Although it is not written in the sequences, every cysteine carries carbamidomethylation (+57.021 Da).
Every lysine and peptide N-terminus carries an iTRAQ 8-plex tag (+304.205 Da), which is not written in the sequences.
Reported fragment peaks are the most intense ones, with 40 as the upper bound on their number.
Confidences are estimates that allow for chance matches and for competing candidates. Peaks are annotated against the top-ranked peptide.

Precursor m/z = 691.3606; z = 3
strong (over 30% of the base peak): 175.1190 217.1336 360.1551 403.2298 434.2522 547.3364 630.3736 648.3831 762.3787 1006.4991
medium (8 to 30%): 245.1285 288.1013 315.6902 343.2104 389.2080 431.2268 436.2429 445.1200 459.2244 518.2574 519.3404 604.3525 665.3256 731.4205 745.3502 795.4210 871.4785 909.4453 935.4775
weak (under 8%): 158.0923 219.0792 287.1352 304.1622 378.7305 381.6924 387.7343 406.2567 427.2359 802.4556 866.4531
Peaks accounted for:
175.1190 y1 +R
304.1622 y2 +E
403.2298 y3 +V
518.2574 y4 +D
665.3256 y5 +F
762.3787 y6 +P
381.6924 y6(2+)
909.4453 y7 +F
1006.4991 y8 +P
434.2522 b1 +E
547.3364 b2 +L
648.3831 b3 +T
795.4210 b4 +M[Oxidation]
866.4531 b5 +A
158.0923 y1-17
287.1352 y2-17
745.3502 y6-17
630.3736 b3-18
731.4205 b4-64
802.4556 b5-64
935.4775 b6-18
406.2567 a1
519.3404 a2
217.1336 internal-PF-28
219.0792 internal-M[Oxidation]A
245.1285 internal-PF
360.1551 internal-PFD
459.2244 internal-PFDV
Proposed peptides:
1) ELTM[Oxidation]ASLPFPFDVER (99%)
Share of listed intensity explained: 84% | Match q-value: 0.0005 | Protein match: 5'-3' exoribonuclease (Xrn2, A6K799) | Residues: 316-330 | Precursor neutral mass: 2071.060 Da

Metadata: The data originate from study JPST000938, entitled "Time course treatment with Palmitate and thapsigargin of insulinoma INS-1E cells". The material is from Rattus rattus. Sample details: material: INS-1E insulinoma cells; strain: INS-1E. Peptides were produced with trypsin as the protease. For these measurements the instrument was LTQ Orbitrap Velos and fragmentation was done by HCD.